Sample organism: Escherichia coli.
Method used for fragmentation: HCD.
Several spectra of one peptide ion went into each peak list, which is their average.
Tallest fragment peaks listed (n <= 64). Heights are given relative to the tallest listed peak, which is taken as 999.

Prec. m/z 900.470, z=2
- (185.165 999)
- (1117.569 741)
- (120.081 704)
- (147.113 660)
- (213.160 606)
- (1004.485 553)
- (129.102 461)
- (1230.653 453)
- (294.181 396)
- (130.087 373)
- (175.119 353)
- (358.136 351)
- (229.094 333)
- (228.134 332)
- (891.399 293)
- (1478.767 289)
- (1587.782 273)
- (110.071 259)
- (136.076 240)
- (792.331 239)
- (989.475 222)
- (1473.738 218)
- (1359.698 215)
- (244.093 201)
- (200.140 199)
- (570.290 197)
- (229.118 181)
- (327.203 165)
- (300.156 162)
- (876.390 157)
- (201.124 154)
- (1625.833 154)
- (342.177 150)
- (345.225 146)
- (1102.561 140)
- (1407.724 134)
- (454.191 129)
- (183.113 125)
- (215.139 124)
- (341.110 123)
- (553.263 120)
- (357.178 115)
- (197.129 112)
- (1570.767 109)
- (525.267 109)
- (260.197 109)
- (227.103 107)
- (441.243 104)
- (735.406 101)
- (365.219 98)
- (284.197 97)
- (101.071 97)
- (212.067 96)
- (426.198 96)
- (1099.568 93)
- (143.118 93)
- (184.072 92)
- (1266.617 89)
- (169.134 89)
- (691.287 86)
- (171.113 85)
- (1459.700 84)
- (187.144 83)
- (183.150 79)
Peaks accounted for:
691.287,y6
792.331,y7 +T
891.399,y8 +V
1004.485,y9 +L
1117.569,y10 +I
1230.653,y11 +I
1359.698,y12 +E
1473.738,y13 +N
1587.782,y14 +N
213.160,b2 +VL
327.203,b3 +N
441.243,b4 +N
570.290,b5 +E
1099.568,y10-H2O
1570.767,y14-NH3
553.263,b5-NH3
185.165,a2
183.113,int. VT-H2O
200.140,int. LN-CO
201.124,int. VT
228.134,int. LN
229.094,int. NN
244.093,int. NE
342.177,int. LNN
357.178,int. NEI
358.136,int. NNE
120.081,immonium F
Proposed peptide: VLNNEIILVTC[+57.0215]GSAFK, carrying a sodium ion in place of a proton (+21.982 Da) at an undetermined site
Estimated probability: 0.99
Source protein: Elongation factor G (fusA, P0A6M8)
Taxon: Escherichia coli